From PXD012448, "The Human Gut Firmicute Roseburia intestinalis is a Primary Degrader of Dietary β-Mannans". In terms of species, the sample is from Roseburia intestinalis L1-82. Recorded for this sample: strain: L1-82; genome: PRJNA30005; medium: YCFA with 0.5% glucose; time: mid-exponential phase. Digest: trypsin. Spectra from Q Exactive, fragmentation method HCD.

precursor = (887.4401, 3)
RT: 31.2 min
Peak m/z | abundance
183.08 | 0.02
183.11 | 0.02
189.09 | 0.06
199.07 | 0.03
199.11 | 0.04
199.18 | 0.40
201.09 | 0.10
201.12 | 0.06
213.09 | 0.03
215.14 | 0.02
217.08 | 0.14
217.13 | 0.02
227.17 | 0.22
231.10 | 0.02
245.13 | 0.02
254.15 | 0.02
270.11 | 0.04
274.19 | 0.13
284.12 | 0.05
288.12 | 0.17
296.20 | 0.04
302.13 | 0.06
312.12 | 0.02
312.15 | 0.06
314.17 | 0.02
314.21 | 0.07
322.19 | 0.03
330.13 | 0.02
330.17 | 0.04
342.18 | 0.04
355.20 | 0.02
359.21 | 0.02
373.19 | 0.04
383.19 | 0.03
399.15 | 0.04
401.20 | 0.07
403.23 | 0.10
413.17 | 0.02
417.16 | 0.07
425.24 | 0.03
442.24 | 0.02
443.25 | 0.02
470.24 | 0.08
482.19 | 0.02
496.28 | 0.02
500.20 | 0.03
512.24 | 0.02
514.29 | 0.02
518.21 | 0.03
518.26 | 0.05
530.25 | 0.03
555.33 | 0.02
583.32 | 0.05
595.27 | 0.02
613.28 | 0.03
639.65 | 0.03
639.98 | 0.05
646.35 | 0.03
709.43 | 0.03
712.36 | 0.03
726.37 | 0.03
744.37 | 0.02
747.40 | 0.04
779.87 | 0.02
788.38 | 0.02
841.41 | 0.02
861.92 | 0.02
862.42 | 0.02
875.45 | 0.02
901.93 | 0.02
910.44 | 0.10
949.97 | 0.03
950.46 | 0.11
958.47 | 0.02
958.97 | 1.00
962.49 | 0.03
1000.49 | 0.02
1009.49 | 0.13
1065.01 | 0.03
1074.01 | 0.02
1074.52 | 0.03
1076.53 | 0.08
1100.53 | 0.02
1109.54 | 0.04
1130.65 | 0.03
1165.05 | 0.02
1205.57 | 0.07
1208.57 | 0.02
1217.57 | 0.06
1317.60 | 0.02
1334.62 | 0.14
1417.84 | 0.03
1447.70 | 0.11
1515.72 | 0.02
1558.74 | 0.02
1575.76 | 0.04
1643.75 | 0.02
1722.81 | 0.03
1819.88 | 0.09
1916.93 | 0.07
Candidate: ILSEAETPPFQIEENSQTKDEVR
Reliability: 0.99
Modified residues: none; Chemical formula: C114H182N30O43; Intensity explained: 88%; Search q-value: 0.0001; Source protein: Aspartate--tRNA ligase (aspS, C7G6Y7); Protein's organism: Roseburia intestinalis; Observed mass: 2659.298 Da; Residues the ladder does not order: V22-R23
Matched peaks:
183.08  internal-EA-H2O
183.11  internal-LS-H2O
189.09  internal-SE-CO
199.07  internal-SE-H2O
199.11  internal-TP
199.18  a_2+
201.09  internal-EA
201.12  internal-LS
213.09  internal-ET-H2O
217.08  internal-SE
217.13  internal-PF-CO
227.17  b_2+
231.10  internal-ET
245.13  internal-PF
270.11  internal-SEA-H2O
274.19  y_2+
284.12  internal-AET-H2O
288.12  internal-SEA
296.20  b_3-H2O+
302.13  internal-AET
312.12  internal-EAE-H2O
312.15  internal-LSE-H2O
314.21  b_3+
330.13  internal-EAE
330.17  internal-LSE
342.18  internal-PPF
373.19  internal-PFQ
401.20  internal-LSEA
403.23  y_3+
417.16  internal-SEAE
425.24  b_4-H2O+
443.25  b_4+
470.24  internal-PPFQ
496.28  b_5-H2O+
514.29  b_5+
518.26  y_4+
583.32  internal-PPFQI
646.35  y_5+
712.36  internal-PPFQIE
726.37  b_7-H2O+
744.37  b_7+
747.40  y_6+
779.87  y_13-NH3++
788.38  y_13++
861.92  y_14++
862.42  y_14++ M+1
875.45  y_7+
901.93  y_15-NH3++
910.44  y_15++
949.97  y_16-H2O++
950.46  y_16-NH3++
958.97  y_16++
962.49  y_8+
1000.49  y_17-H2O++
1009.49  y_17++
1065.01  y_18-H2O++
1074.01  y_18++
1074.52  y_18++ M+1
1076.53  y_9+
1100.53  y_19-H2O++
1109.54  y_19++
1165.05  y_20-H2O++
1205.57  y_10+
1208.57  y_21-H2O++
1217.57  y_21++
1317.60  y_11-NH3+
1334.62  y_11+
1447.70  y_12+
1558.74  y_13-NH3+
1575.76  y_13+
1819.88  y_15+
1916.93  y_16+